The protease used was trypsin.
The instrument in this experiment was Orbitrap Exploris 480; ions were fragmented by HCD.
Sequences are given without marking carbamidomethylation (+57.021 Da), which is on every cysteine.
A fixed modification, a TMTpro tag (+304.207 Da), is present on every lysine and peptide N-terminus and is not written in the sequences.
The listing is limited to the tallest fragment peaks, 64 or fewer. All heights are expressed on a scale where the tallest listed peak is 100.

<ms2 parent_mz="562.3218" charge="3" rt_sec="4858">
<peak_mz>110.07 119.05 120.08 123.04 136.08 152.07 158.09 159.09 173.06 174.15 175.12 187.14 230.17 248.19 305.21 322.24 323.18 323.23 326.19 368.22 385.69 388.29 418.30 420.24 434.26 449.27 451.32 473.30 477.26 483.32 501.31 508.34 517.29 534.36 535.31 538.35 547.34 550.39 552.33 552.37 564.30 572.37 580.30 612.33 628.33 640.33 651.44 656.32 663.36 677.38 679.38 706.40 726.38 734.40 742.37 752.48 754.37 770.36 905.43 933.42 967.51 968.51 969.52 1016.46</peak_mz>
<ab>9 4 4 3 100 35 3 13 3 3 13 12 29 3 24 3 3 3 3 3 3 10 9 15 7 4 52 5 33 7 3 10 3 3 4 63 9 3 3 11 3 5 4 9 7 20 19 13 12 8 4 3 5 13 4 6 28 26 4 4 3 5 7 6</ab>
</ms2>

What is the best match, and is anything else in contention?
ETQAVNWTK (firm)

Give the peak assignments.
imm(W) 159.09
whole tag 305.21
b1 434.26
y1 451.32
b2-18 517.29
y2-18 534.36
b2 535.31
y2 552.37
b3 663.36
a4 706.40
b4 734.40

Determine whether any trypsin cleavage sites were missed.
No, none.

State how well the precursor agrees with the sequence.
A theoretical m/z of 562.3220 puts the error at -0.3 ppm.